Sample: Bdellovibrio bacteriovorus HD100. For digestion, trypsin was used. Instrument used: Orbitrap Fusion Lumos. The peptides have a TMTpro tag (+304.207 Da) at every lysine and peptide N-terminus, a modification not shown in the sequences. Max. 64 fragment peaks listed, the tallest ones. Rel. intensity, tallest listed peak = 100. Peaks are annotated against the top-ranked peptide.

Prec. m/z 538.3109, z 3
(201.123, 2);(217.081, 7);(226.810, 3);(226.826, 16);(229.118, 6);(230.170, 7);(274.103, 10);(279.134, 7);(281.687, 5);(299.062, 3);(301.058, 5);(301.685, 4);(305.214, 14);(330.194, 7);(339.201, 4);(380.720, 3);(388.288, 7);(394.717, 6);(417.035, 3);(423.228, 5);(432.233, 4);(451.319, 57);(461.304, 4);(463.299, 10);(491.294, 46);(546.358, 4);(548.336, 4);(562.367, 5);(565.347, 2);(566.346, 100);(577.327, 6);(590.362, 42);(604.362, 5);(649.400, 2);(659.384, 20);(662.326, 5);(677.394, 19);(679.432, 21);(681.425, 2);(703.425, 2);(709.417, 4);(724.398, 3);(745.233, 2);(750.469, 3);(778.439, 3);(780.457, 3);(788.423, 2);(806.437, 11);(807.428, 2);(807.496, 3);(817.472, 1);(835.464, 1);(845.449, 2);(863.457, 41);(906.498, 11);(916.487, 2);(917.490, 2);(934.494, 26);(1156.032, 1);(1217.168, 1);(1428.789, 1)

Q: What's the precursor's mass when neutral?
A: 1611.911 Da, obtained as 3 × (m/z − 1.00728).

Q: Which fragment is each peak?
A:
* 201.123 = int(LD-CO)
* 217.081 = int(SE)
* 229.118 = int(LD)
* 274.103 = int(SEG)
* 305.214 = whole tag
* 451.319 = y1
* 463.299 = a1
* 491.294 = b1
* 548.336 = y2-H2O
* 562.367 = a2
* 566.346 = y2
* 590.362 = b2
* 649.400 = a3
* 659.384 = b3-H2O
* 677.394 = b3
* 679.432 = y3
* 750.469 = y4
* 778.439 = a4
* 788.423 = b4-H2O
* 806.437 = b4
* 807.496 = y5
* 835.464 = a5
* 845.449 = b5-H2O
* 863.457 = b5
* 906.498 = a6
* 916.487 = b6-H2O
* 934.494 = b6

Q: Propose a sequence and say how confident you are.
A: WVSEGALDK
Posterior probability: 99%

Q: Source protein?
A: 4-hydroxy-tetrahydrodipicolinate synthase (dapA, Q6MRM9), residues 221 to 229.

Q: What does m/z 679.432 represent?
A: Ion y3 is the peak at m/z 679.432: the last 3 residues (LDK), charge 1+.